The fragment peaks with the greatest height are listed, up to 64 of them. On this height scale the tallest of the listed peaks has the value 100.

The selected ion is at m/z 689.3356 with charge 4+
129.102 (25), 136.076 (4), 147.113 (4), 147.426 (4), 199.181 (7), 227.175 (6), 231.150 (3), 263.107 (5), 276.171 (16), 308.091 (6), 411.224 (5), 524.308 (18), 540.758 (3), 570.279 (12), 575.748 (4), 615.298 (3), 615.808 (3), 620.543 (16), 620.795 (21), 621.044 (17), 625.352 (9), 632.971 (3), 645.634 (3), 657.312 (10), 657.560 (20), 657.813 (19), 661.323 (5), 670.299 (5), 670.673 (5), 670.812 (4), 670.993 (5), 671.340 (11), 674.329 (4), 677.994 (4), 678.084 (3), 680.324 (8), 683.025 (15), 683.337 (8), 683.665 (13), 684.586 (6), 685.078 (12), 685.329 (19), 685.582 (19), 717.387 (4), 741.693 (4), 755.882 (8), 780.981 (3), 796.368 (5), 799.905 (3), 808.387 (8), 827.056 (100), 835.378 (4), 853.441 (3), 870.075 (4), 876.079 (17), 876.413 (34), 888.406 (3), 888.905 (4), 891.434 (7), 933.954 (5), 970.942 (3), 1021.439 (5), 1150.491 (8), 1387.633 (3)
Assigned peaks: {"y1 +K": 147.113, "y6": 717.387, "y9^2+ +C(cam)YV": 570.279, "y21^4+": 620.543, "y22^3+ +F": 876.079, "y22^4+": 657.312, "b2 +KF": 276.171, "b14^2+": 808.387, "b15^2+ +C(cam)": 888.406, "b21^3+": 827.056, "b22^3+ +E": 870.075, "y1-H2O": 129.102, "precursor-NH3^4+": 685.078, "immonium Y": 136.076, "y21^4+ isotope": 620.795, "y21^4+ 2nd isotope": 621.044, "y22^4+ isotope": 657.560, "y22^4+ 2nd isotope": 657.813, "precursor-NH3^4+ isotope": 685.329, "precursor-NH3^4+ 2nd isotope": 685.582, "y22^3+ isotope": 876.413, "b15^2+ isotope": 888.905}
Likeliest peptide: KFPC(cam)TRPPC(cam)TGVVDC(cam)YVSRPTEK (probable)
Theoretical neutral mass: 2753.3088 Da
Bonds covered: 7 of 22
Order taken from the database: P3-D14, Y16-V17, S18-T21

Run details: Conditions of this sample: run type: standard. Fragmentation was carried out by HCD. Sample: chemically synthesised peptides.